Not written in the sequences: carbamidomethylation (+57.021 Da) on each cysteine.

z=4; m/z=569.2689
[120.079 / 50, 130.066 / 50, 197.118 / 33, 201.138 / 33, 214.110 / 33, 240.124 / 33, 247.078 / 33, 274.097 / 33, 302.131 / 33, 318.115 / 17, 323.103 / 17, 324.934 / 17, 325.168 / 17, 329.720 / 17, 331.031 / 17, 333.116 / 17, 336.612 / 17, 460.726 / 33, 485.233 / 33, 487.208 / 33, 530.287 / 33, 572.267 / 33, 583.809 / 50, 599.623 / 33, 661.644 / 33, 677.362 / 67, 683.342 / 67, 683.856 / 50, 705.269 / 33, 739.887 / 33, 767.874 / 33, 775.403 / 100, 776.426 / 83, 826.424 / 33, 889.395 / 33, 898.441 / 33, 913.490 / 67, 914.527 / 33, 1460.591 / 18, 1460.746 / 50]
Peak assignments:
y(4)	530.29
y(5)	677.36
y(6)	776.43
y(7)	913.49
y(11)++	683.34
y(12)++	739.89
y(13)++	775.40
y(15)++	898.44
y(12)-H2O	1460.75
internal DMA	318.12
immonium F	120.08
Candidate sequences: {"EYWDMALTVDHHVFFAHR": "high, 90%"}
PTMs: none | Formula: C106H144N28O27S | Calculated mass: 2273.0476 Da | Error: -0.5 ppm | Matched intensity: 40% | Protein match: Calicin (CCIN, F1ST87) | Protein positions: 26-43 | Observed mass: 2273.046 Da

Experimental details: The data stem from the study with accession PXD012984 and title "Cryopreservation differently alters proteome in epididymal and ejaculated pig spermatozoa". Taxonomy: Sus scrofa domesticus. Recorded for this sample: material: spermatozoa. The digest was prepared with trypsin. MS instrument: TripleTOF 5600.